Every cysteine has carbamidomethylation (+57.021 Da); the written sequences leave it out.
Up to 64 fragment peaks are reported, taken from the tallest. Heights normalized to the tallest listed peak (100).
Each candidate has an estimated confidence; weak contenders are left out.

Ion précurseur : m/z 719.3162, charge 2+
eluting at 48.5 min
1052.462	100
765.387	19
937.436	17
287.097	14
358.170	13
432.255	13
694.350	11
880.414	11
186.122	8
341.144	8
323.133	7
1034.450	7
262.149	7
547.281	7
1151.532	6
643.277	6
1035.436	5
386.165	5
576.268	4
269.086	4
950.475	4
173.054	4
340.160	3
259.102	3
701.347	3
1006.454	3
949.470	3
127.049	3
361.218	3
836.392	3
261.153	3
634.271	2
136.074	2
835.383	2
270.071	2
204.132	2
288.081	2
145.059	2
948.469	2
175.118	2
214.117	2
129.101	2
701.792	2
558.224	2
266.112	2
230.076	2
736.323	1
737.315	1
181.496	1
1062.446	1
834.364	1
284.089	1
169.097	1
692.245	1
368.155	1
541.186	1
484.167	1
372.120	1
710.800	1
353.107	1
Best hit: GDNVN[+0.9840]GDAFDAVSR
Conf.: 99%
PTMs: deamidation on N5; Molecular formula: C58H88N18O25; Precursor error: +0.7 ppm; Explained intensity: 79%; Bonds covered: 12 of 13; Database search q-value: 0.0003; Protein: Phospho-2-dehydro-3-deoxyheptonate aldolase (KIW84_015708, A0A9D5BRX0); Position in protein: 180-193; Organism: Pisum sativum; Observed mass: 1436.618 Da; Order not shown by the fragments: G1-D2
Fragment annotation: 145.059 is a2, 173.054 is b2, 175.118 is y1, 186.122 is NV-CO internal, 214.117 is NV internal, 230.076 is DN internal, 259.102 is a3, 262.149 is y2, 269.086 is b3-H2O, 270.071 is b3-NH3, 287.097 is b3, 288.081 is N[+0.9840]GD internal, 358.170 is a4, 361.218 is y3, 368.155 is b4-H2O, 386.165 is b4, 432.255 is y4, 484.167 is b5-NH3, 541.186 is b6-NH3, 547.281 is y5, 576.268 is y11^2, 694.350 is y6, 710.800 is prec-NH3^2, 765.387 is y7, 880.414 is y8, 937.436 is y9, 1034.450 is y10-H2O, 1035.436 is y10-NH3, 1052.462 is y10, 1151.532 is y11

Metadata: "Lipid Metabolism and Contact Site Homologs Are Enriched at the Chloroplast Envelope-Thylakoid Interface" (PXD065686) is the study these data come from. The specimen is from Lathyrus oleraceus. Sample conditions: material: chloroplast membrane fraction; extract: sucrose gradient membrane fraction, in-gel tryptic digest. Peptides were produced with trypsin as the protease. For these measurements the instrument was Orbitrap Eclipse.